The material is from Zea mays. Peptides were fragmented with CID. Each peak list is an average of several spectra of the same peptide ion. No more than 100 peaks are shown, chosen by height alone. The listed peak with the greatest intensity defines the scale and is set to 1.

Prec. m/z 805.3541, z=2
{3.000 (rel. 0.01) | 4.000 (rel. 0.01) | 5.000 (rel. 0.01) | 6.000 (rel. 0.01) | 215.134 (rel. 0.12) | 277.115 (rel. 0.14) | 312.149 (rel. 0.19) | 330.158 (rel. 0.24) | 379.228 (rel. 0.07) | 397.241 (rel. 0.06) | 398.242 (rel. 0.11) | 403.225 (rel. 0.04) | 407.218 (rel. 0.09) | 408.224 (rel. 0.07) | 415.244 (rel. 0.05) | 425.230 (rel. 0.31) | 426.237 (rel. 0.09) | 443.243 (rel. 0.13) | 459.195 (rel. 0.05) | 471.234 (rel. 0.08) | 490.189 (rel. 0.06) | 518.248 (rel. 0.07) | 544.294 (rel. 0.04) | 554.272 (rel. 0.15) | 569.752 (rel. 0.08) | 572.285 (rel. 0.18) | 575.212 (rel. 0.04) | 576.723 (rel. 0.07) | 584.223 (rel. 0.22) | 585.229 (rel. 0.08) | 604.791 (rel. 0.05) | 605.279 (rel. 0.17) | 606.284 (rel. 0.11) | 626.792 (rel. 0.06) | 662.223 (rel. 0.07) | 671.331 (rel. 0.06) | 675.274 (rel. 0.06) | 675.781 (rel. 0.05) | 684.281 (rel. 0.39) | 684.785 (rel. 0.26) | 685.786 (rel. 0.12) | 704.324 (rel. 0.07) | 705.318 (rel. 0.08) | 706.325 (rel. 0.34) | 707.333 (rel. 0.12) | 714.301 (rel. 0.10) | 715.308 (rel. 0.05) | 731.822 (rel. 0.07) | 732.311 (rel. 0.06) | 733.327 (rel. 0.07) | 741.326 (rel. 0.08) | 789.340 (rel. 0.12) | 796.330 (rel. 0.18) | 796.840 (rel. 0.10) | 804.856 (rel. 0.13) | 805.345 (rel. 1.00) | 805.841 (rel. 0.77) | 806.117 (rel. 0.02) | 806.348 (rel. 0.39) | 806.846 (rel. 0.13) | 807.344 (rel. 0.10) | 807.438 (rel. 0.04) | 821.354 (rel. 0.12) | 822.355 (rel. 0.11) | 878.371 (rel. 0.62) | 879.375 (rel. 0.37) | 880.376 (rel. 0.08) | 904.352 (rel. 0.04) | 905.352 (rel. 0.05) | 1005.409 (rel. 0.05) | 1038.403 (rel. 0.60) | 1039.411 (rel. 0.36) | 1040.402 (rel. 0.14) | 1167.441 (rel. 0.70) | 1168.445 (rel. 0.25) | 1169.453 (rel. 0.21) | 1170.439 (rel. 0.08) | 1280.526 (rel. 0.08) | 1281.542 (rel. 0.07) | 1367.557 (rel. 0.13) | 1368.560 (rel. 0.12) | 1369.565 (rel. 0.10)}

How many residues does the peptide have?
Residue count: 14.

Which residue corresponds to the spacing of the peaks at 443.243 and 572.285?
Delta = 129.042; match: glutamate (E) (residue mass 129.043).

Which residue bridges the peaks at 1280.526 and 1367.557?
Between the peaks lies a gap of 87.031, matching serine (S), for which the residue mass is 87.032.

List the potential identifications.
EISIEC(+57.02)GDTSDEVR - almost certain

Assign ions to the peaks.
215.134: a2; 312.149: b3-H2O; 330.158: b3; 403.225: y3; 415.244: a4; 425.230: b4-H2O; 426.237: b4-H2O iso1; 443.243: b4; 490.189: int. SIEC(+57.02); 518.248: y4; 544.294: a5; 554.272: b5-H2O; 572.285: b5; 575.212: y10-H2O++; 584.223: y10++; 605.279: y5; 606.284: y5 iso1; 675.274: y12-H2O++; 675.781: y12-H2O++ iso1; 684.281: y12++; 684.785: y12++ iso1; 704.324: a6; 706.325: y6; 707.333: y6 iso1; 714.301: b6-H2O; 715.308: b6-H2O iso1; 731.822: y13-H2O++; 732.311: b6; 789.340: b7; 796.330: precursor-H2O++; 796.840: precursor-H2O++ iso1; 805.345: precursor++; 805.841: precursor++ iso1; 806.348: precursor++ iso2; 806.846: precursor++ iso3; 821.354: y7; 822.355: y7 iso1; 878.371: y8; 879.375: y8 iso1; 880.376: y8 iso2; 904.352: b8; 1005.409: b9; 1038.403: y9; 1039.411: y9 iso1; 1040.402: y9 iso2; 1167.441: y10; 1168.445: y10 iso1; 1169.453: y10 iso2; 1170.439: y10 iso3; 1280.526: y11; 1281.542: y11 iso1; 1367.557: y12; 1368.560: y12 iso1; 1369.565: y12 iso2

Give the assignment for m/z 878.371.
Peak at m/z 878.371, assigned y8: the last 8 residues (GDTSDEVR), charge 1+.

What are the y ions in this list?
y3, y4, y5, y6, y7, y8, y9, y10, y11 and y12.

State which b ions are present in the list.
b3, b4, b5, b6, b7, b8 and b9.